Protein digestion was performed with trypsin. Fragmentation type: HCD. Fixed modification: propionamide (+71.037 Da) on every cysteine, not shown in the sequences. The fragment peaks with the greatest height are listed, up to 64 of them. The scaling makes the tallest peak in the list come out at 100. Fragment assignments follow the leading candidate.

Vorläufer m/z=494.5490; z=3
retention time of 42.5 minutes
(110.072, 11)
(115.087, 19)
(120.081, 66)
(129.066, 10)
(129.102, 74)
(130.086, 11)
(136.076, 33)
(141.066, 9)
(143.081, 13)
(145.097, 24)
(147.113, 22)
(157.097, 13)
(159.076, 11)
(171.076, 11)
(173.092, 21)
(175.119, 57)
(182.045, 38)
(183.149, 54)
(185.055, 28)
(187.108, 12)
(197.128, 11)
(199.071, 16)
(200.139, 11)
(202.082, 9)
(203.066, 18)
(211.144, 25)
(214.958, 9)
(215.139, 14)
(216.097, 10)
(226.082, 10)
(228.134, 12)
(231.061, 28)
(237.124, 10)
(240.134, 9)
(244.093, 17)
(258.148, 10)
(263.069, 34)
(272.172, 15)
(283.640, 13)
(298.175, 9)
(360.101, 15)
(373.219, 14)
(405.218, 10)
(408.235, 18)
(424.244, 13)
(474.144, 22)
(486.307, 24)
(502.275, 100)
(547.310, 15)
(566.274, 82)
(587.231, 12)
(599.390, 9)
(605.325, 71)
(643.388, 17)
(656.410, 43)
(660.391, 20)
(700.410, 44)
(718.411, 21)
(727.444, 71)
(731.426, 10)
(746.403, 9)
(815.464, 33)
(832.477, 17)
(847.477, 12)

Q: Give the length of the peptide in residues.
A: Number of residues: 12.

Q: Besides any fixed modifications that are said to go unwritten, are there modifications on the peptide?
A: Yes. The peptide carries the following: oxidation on M11.

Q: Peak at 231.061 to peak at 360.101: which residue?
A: gap=129.040; residue=glutamate (E); residue mass=129.043

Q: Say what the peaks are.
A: immonium F (120.081), y1+ (175.119), a2+ (203.066), b2+ (231.061), y4++ (283.640), b3+ (360.101), b4+ (474.144), y4-CH4SO+ (502.275), y4+ (566.274), b5+ (587.231)

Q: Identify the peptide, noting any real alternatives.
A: DDENINSQPFM[Oxidation]R [99%]
Looks chimeric with: DM[Oxidation]AGLLTPR/2 at m/z 495.26, with b2+ (263.069), y2+ (272.172), y3+ (373.219), y5+ (599.390), y6+ (656.410), y7+ (727.444)